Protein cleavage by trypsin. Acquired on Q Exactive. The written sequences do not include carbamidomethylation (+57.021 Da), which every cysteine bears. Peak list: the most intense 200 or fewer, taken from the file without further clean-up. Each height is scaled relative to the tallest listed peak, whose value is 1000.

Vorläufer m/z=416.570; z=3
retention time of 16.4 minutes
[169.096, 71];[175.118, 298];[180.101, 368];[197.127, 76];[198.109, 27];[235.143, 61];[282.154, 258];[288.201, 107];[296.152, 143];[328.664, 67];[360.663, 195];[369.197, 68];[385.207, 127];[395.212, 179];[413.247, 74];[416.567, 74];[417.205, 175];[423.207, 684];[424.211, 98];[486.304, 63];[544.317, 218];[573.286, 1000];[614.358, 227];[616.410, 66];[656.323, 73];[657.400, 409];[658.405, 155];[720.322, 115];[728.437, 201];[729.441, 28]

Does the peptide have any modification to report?
None to report.

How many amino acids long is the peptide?
The peptide has 10 residues.

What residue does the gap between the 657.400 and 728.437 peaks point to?
Delta = 71.037; match: alanine (A) (residue mass 71.037).

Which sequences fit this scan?
REHPALQQLR
Match confidence: high

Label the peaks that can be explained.
b5-H2O = 573.29, b3 = 423.21, y5 = 657.40, y1 = 175.12, y4 = 544.32, y6 = 728.44, a3 = 395.21, y5 isotope = 658.41, b5^2 = 296.15, y2 = 288.20, b3 isotope = 424.21, precursor^3 = 416.57, y7^2 = 413.25, PA internal = 169.10, y6 isotope = 729.44

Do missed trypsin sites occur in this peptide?
After R1; 1 in total.

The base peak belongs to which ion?
The peak at m/z 573.286 is b5-H2O: the first 5 residues (REHPA), charge 1+ after loss of water.

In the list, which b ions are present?
b3 and b5.